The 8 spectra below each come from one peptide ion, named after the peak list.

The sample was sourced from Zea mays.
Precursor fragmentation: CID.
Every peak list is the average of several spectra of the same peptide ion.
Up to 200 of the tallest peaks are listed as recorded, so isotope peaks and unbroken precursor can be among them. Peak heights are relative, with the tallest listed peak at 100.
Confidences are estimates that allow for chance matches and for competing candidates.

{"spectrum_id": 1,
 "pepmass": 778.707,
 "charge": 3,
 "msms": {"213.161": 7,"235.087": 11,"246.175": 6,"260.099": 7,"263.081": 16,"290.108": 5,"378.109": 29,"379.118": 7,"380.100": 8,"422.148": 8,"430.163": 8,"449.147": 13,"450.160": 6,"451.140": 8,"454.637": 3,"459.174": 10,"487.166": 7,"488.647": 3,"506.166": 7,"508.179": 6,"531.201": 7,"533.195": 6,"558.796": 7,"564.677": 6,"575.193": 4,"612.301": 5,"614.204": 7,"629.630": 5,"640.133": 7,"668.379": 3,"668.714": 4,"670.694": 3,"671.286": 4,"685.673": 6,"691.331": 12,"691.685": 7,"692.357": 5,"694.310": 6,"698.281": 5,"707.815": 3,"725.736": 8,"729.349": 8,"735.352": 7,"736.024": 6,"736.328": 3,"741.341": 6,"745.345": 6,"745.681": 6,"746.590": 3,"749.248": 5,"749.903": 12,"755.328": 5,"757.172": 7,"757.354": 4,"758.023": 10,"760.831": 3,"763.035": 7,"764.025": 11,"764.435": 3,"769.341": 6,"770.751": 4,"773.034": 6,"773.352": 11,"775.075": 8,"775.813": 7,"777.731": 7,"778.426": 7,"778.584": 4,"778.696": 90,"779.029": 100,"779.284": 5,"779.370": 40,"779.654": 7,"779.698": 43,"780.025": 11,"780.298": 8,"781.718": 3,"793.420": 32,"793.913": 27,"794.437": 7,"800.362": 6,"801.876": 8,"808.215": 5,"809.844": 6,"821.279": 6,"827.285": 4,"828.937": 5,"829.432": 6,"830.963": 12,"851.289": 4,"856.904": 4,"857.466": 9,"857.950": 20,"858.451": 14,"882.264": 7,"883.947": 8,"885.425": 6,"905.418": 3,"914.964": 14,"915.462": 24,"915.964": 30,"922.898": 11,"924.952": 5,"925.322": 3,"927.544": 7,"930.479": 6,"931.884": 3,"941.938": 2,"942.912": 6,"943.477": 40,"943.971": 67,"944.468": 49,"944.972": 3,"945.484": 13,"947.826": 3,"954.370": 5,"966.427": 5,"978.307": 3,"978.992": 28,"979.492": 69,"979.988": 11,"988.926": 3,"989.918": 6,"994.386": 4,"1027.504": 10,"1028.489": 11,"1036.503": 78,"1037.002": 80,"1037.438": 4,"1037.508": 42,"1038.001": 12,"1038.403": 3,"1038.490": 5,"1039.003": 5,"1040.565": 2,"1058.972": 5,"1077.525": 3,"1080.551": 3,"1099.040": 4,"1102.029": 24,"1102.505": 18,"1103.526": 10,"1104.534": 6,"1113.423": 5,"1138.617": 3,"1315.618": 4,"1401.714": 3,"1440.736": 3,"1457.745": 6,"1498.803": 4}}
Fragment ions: 246.175 (y2), 927.544 (y8), 1498.803 (y13), 749.903 (y13^2), 793.420 (y14^2), 828.937 (y15^2), 914.964 (y17^2), 943.477 (y18^2), 978.992 (y19^2), 1036.503 (y20^2), 691.331 (y20^3), 1102.029 (y21^2), 263.081 (b2), 378.109 (b3), 449.147 (b4), 506.166 (b5), 749.248 (b8), 931.884 (b18^2), 1027.504 (y20-H2O^2), 235.087 (a2), 773.034 (prec-NH3^3), 778.696 (prec^3), 379.118 (b3+i), 779.029 (prec^3+i), 779.370 (prec^3+2i), 779.698 (prec^3+3i), 793.913 (y14^2+i), 829.432 (y15^2+i), 915.462 (y17^2+i), 915.964 (y17^2+2i), 943.971 (y18^2+i), 944.468 (y18^2+2i), 944.972 (y18^2+3i), 1037.002 (y20^2+i), 1037.508 (y20^2+2i), 1038.001 (y20^2+3i)
Candidate peptides:
1) MMDAGN[Deamidated]GASSAEQRPQTELLVK (confidence 99%)

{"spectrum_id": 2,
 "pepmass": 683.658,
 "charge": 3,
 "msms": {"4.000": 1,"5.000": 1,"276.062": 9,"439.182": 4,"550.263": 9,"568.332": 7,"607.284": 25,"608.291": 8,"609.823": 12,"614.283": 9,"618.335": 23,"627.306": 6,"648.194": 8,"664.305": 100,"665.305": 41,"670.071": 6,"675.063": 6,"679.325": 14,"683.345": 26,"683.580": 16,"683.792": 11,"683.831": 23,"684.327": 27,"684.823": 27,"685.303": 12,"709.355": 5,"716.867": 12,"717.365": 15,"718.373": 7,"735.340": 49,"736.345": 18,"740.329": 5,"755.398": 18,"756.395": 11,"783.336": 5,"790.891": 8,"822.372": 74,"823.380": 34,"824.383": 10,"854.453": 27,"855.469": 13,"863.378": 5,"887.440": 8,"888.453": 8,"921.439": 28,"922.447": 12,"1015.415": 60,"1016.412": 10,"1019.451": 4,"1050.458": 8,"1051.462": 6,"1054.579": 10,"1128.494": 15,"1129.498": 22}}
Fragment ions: 550.263 (y6), 607.284 (y7), 664.305 (y8), 735.340 (y9), 822.372 (y10), 921.439 (y11), 887.440 (y19^2), 276.062 (b2), 648.194 (b5), 1015.415 (b9), 1128.494 (b10), 614.283 (b11^2), 608.291 (y7+i), 665.305 (y8+i), 736.345 (y9+i), 823.380 (y10+i), 824.383 (y10+2i), 922.447 (y11+i), 1016.412 (b9+i)
Candidate peptides:
1) N[Deamidated]C[Carbamidomethyl]WADKPAAIVSAGGGFGGGR (confidence 90%)

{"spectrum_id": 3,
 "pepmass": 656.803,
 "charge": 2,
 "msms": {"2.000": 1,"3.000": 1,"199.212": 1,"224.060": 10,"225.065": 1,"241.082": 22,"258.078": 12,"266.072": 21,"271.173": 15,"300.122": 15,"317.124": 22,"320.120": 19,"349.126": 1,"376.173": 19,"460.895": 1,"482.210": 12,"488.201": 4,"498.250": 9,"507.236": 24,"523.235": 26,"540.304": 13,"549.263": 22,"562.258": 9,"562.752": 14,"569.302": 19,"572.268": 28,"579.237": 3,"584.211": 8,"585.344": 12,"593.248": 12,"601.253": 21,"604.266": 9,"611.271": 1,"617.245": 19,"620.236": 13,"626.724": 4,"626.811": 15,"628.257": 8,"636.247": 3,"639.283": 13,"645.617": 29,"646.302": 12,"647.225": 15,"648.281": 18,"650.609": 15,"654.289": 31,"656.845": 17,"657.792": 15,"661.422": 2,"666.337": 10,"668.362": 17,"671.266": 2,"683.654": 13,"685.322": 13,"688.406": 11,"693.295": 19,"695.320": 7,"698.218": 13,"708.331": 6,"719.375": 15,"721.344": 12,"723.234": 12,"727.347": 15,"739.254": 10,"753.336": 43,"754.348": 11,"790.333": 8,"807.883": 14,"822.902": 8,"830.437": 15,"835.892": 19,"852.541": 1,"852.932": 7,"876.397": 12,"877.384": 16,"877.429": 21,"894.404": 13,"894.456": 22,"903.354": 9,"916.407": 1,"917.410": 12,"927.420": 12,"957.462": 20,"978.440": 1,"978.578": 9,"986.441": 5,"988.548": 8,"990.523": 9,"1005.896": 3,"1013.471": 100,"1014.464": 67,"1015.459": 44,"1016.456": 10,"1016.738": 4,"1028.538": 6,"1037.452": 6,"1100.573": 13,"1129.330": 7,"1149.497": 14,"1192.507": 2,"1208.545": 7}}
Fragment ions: 376.173 (y4), 523.235 (y5), 654.289 (y6), 753.336 (y7), 916.407 (y8), 1013.471 (y9), 507.236 (y9^2), 300.122 (b3), 790.333 (b7), 636.247 (y6-H2O), 562.258 (y10-H2O^2), 562.752 (y10-NH3^2), 648.281 (prec-NH3^2), 320.120 (int FGD), 754.348 (y7+i), 1014.464 (y9+i), 1015.459 (y9+2i), 1016.456 (y9+3i)
Candidate peptides:
1) NGQPYVMFGDGK (confidence 99%)

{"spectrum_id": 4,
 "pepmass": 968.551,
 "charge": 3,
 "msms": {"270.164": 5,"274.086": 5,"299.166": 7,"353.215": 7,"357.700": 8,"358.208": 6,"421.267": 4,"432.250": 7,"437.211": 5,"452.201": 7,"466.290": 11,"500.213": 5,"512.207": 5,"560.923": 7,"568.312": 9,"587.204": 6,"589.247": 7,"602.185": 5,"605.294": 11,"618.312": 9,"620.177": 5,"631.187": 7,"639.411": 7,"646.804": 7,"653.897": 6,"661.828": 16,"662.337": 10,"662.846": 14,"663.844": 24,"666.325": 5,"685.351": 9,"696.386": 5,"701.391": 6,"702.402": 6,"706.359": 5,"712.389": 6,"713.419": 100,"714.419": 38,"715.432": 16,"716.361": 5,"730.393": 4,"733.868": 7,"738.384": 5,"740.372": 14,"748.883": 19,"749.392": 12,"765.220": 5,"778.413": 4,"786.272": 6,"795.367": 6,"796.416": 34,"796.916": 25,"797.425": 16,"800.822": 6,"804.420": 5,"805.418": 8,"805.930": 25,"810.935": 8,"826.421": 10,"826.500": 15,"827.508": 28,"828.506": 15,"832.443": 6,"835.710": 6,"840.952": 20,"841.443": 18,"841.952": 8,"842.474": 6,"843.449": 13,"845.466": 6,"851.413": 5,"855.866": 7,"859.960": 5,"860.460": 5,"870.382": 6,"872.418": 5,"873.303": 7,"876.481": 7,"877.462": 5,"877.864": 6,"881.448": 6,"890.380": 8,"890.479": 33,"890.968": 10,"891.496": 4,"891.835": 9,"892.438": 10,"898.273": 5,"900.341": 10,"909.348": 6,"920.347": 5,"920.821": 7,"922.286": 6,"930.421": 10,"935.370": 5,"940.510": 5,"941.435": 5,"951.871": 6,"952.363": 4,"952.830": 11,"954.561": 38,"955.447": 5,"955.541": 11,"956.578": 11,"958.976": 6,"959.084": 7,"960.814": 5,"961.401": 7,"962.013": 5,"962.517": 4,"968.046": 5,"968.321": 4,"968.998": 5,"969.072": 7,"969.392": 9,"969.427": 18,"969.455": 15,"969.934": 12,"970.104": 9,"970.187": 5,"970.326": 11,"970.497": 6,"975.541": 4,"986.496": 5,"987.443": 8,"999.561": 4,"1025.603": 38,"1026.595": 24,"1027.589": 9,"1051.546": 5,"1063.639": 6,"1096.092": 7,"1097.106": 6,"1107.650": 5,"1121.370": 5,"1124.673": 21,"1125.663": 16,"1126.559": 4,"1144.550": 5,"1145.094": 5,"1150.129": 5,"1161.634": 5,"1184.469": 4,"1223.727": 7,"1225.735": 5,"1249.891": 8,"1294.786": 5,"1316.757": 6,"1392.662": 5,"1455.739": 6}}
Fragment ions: 432.250 (y4), 713.419 (y7), 826.500 (y8), 954.561 (y9), 1025.603 (y10), 1124.673 (y11), 1223.727 (y12), 466.290 (b5), 730.393 (b7), 877.462 (b8), 696.386 (y7-NH3), 1107.650 (y11-NH3), 712.389 (b7-H2O), 702.402 (a7), 299.166 (int VAQ), 353.215 (int GVPV), 714.419 (y7+i), 715.432 (y7+2i), 1026.595 (y10+i), 1027.589 (y10+2i), 1125.663 (y11+i)
Candidate peptides:
1) LGVPVYTFFASAAATLAVVAQLPALLSGR (confidence 90%)

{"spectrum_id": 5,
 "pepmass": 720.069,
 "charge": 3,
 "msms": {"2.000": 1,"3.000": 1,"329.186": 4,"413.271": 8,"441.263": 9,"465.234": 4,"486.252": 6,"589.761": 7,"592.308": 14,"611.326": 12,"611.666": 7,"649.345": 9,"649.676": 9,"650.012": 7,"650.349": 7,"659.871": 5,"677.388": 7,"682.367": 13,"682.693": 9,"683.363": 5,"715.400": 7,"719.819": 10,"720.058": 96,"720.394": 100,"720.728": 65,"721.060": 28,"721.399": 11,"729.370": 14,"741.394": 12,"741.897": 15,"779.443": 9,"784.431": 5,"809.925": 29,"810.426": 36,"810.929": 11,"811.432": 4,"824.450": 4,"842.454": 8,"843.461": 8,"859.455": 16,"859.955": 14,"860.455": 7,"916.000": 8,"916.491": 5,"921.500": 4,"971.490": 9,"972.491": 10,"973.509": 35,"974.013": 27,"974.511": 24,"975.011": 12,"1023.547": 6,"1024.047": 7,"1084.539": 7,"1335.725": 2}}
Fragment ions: 592.308 (y5), 729.370 (y6), 842.454 (y7), 971.490 (y8), 486.252 (y8^2), 611.326 (y10^2), 741.394 (y12^2), 809.925 (y13^2), 859.455 (y14^2), 916.000 (y15^2), 973.509 (y16^2), 649.345 (y16^3), 682.367 (y17^3), 441.263 (b4), 677.388 (b6), 824.450 (b7), 715.400 (b12^2), 413.271 (a4), 720.058 (prec^3), 465.234 (int DIVH), 649.676 (y16^3+i), 650.012 (y16^3+2i), 650.349 (y16^3+3i), 682.693 (y17^3+i), 720.394 (prec^3+i), 720.728 (prec^3+2i), 721.060 (prec^3+3i), 741.897 (y12^2+i), 810.426 (y13^2+i), 810.929 (y13^2+2i), 811.432 (y13^2+3i), 843.461 (y7+i), 859.955 (y14^2+i), 860.455 (y14^2+2i), 916.491 (y15^2+i), 972.491 (y8+i), 974.013 (y16^2+i), 974.511 (y16^2+2i), 975.011 (y16^2+3i)
Candidate peptides:
1) LVDIVHFLHLEIHNVFGR (confidence 99%)

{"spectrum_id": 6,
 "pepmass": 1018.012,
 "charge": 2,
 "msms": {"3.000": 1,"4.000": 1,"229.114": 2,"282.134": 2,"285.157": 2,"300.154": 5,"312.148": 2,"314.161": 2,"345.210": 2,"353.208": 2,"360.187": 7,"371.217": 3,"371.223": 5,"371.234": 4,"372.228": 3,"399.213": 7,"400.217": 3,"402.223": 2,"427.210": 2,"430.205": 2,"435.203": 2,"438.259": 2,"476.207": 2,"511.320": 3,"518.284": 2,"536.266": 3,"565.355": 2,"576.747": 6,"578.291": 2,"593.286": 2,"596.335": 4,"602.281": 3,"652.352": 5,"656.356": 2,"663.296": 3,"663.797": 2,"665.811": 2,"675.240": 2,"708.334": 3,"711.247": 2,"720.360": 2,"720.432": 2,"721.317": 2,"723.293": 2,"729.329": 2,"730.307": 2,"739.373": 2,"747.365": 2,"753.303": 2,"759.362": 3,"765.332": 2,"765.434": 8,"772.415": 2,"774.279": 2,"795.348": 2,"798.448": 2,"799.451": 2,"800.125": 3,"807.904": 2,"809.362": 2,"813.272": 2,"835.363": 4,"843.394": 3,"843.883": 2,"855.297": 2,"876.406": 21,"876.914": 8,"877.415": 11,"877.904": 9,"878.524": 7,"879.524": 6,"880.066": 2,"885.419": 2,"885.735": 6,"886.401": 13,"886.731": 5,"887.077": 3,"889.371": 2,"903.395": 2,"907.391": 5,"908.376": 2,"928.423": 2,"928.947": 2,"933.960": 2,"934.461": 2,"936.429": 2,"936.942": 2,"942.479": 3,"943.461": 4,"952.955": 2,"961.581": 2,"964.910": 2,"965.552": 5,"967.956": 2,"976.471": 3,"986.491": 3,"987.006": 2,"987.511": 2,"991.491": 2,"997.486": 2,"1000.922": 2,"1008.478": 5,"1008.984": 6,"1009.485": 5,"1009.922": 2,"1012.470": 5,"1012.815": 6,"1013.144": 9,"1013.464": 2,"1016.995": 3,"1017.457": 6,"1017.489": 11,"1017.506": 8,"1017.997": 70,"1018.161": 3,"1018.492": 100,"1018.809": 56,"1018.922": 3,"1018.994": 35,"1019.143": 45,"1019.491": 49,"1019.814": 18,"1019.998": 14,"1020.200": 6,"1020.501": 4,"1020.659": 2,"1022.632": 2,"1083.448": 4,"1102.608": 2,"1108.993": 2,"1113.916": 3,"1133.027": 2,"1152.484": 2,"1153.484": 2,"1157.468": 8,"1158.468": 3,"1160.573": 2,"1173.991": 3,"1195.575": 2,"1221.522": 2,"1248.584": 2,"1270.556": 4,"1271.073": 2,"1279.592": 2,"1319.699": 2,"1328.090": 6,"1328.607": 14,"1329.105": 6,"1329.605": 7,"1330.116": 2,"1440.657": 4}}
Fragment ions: 360.187 (y3), 721.317 (y6), 907.391 (y8), 1157.468 (y10), 1270.556 (y11), 1440.657 (y13), 876.406 (y16^2), 652.352 (b7), 765.434 (b8), 878.524 (b9), 965.552 (b10), 843.394 (y8-CH4SO), 889.371 (y8-H2O), 952.955 (y18-NH3^2), 1017.997 (prec^2), 312.148 (int PDV), 371.223 (int GLIS), 876.914 (y16^2+i), 877.415 (y16^2+2i), 877.904 (y16^2+3i), 879.524 (b9+i), 1018.492 (prec^2+i), 1018.994 (prec^2+2i), 1019.491 (prec^2+3i), 1158.468 (y10+i)
Candidate peptides:
1) LGLPDVGLISYGEM[Oxidation]VDQGR (confidence 99%)

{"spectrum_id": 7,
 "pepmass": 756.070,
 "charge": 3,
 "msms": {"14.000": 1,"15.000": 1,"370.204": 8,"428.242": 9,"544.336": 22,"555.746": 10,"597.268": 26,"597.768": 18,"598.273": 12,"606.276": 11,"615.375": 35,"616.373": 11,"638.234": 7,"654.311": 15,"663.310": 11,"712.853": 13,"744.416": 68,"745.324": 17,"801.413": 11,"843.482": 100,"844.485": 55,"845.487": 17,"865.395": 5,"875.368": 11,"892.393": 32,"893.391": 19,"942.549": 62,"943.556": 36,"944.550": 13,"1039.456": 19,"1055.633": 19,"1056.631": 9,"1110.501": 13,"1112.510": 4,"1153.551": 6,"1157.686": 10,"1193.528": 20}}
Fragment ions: 544.336 (y5), 615.375 (y6), 744.416 (y7), 843.482 (y8), 942.549 (y9), 1055.633 (y10), 428.242 (b4), 745.324 (b7), 892.393 (b8), 1039.456 (b9), 1110.501 (b10), 875.368 (b8-NH3), 1193.528 (b11-H2O), 370.204 (int AVQA), 616.373 (y6+i), 844.485 (y8+i), 845.487 (y8+2i), 893.391 (b8+i), 943.556 (y9+i), 944.550 (y9+2i), 1056.631 (y10+i)
Candidate peptides:
1) LINSDSDFFATLVVEAVQAVK (confidence 99%)

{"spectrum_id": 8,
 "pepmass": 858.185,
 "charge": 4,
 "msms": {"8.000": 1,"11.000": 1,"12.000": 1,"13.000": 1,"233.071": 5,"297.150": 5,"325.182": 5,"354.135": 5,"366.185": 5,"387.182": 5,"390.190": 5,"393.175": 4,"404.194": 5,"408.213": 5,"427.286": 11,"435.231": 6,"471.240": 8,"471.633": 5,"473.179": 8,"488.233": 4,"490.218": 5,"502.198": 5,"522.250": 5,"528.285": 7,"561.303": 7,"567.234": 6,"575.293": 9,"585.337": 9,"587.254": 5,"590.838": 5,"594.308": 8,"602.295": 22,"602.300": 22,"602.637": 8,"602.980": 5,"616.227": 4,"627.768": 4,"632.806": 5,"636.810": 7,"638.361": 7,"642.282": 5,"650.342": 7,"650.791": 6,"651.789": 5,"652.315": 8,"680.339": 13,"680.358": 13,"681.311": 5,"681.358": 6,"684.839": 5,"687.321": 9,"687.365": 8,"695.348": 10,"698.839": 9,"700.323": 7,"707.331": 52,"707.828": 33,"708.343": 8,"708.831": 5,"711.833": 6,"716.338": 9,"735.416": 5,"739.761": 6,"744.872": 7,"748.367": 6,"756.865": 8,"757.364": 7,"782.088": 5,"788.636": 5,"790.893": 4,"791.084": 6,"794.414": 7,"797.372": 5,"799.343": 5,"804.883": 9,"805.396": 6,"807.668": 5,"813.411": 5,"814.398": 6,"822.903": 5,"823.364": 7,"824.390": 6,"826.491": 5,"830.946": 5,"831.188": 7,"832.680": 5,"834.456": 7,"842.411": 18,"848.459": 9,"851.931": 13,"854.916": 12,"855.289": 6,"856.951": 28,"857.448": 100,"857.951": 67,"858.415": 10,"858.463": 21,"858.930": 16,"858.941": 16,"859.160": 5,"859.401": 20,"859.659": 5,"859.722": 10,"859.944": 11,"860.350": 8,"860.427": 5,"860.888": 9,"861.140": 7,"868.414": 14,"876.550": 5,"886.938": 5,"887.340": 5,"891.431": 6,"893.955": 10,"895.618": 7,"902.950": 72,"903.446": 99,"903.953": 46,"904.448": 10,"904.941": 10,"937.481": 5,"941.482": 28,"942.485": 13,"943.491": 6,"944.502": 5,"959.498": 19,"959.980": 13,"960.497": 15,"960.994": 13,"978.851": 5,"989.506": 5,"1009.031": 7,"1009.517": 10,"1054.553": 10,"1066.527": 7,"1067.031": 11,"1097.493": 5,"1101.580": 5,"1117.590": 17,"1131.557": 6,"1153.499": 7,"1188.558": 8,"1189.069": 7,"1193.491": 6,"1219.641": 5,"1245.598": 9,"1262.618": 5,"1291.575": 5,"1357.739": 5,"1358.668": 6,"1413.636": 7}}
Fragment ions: 797.372 (y6), 868.414 (y7), 1262.618 (y11), 804.883 (y15^2), 902.950 (y17^2), 602.300 (y17^3), 959.498 (y18^2), 1009.031 (y19^2), 1066.527 (y20^2), 1188.558 (y22^2), 435.231 (b4), 695.348 (b6), 842.411 (b7), 941.482 (b8), 471.240 (b8^2), 1054.553 (b9), 1413.636 (b12), 707.331 (b12^2), 756.865 (b13^2), 813.411 (b14^2), 390.190 (y6-H2O^2), 1245.598 (y11-NH3), 893.955 (y17-H2O^2), 824.390 (b7-H2O), 325.182 (int PVGA), 473.179 (int IDED), 602.637 (y17^3+i), 602.980 (y17^3+2i), 707.828 (b12^2+i), 757.364 (b13^2+i), 805.396 (y15^2+i), 903.446 (y17^2+i), 903.953 (y17^2+2i), 904.448 (y17^2+3i), 942.485 (b8+i), 943.491 (b8+2i), 944.502 (b8+3i), 1009.517 (y19^2+i), 1067.031 (y20^2+i), 1189.069 (y22^2+i)
Candidate peptides:
1) PLHSPYFVIDEDVLPVGAAFHSAVAMEYLNK (confidence 90%)